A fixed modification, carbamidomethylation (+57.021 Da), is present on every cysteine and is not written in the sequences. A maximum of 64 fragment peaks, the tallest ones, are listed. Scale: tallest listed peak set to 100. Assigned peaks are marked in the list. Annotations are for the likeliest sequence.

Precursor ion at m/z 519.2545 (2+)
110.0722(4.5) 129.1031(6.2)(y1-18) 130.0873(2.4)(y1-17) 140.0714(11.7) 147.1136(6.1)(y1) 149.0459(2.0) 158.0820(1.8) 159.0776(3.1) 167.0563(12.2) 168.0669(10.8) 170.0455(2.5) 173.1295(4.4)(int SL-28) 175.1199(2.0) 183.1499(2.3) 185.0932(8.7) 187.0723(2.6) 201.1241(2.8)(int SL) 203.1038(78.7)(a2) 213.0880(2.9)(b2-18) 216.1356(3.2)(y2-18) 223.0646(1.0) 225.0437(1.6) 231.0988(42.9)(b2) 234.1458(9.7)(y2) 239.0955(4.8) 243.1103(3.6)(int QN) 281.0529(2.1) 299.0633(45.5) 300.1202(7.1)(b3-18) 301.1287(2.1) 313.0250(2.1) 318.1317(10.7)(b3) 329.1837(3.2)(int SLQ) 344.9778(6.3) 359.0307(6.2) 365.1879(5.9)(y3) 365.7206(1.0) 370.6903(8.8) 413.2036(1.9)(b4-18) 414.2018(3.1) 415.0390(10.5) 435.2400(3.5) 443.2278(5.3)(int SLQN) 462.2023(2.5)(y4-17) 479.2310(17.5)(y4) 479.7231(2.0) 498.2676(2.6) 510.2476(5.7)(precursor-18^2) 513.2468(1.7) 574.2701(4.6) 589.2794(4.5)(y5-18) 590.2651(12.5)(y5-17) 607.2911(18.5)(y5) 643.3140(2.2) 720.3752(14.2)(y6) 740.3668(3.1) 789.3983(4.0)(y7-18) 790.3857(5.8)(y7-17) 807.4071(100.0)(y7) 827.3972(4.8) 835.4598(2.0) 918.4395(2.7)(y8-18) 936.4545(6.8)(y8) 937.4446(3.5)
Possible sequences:
* TESLQNMSK - 99%
Mods: none
Chemical formula: C41H72N12O17S
Mass error: +8.2 ppm
Share of listed intensity explained: 67%
Bonds covered: 8 of 8
Protein: Protein HEXIM1 (HEXIM1, O94992)
Organism: Homo sapiens
Stretches of unproven order: none

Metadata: The specimen is from Homo sapiens. Ions fragmented via HCD.